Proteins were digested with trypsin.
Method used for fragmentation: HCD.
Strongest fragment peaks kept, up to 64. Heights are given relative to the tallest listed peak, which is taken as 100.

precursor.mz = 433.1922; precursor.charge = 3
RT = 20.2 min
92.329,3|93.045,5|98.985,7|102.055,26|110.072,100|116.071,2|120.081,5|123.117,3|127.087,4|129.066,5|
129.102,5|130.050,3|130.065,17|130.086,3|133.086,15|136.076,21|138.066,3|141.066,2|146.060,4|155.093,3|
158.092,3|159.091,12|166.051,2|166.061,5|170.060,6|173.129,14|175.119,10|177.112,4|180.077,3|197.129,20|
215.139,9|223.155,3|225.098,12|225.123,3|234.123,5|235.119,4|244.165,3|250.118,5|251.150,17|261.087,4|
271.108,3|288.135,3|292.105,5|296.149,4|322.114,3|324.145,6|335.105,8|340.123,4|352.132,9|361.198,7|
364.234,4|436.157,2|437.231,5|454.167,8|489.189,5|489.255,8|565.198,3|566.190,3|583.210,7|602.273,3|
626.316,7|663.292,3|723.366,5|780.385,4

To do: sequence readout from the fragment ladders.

Neutral mass 1296.555 Da (precursor m/z 433.1922, 3+).

Starting from water plus a proton (19.018), the y series reads from the C-terminus:
y1 166.051: +147.033 = M(+15.99)
y2 352.132: +186.081 = W
y3 489.189: +137.057 = H
y4 602.273: +113.084 = L/I
MH+ - last y ion: 695.29 = a gap that this step does not resolve

The b series is read from the N-terminus and starts from a proton (1.007):
b2 225.098: +224.091 = a gap that fits H + S (order open)
b3 340.123: +115.025 = D
b4 454.167: +114.044 = N
b5 583.210: +129.043 = E

b 583.210 plus y 602.273 differs from the neutral mass plus two protons by 113.09 = L/I

These steps get as far as [224.091]DNELLHWM[Oxidation], leaving the gaps open. Each L may be isoleucine.

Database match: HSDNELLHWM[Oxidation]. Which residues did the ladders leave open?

224.091: HS, 224.091 by calculation
Whole peptide: calculated 1296.556 Da, measured 1296.555.

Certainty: 90%
Also possible: HSDNELLHW[Oxidation]M - 5%
Ions assigned, taking the likeliest candidate:
102.055	immonium E
110.072	immonium H
159.091	immonium W
166.051	y1+
225.098	b2+
288.135	y2-CH4SO+
292.105	b5++
322.114	b3-H2O+
340.123	b3+
352.132	y2+
364.234	int. LLH
436.157	b4-H2O+
437.231	int. LHW
454.167	b4+
489.189	y3+
565.198	b5-H2O+
566.190	b5-NH3+
583.210	b5+
602.273	y4+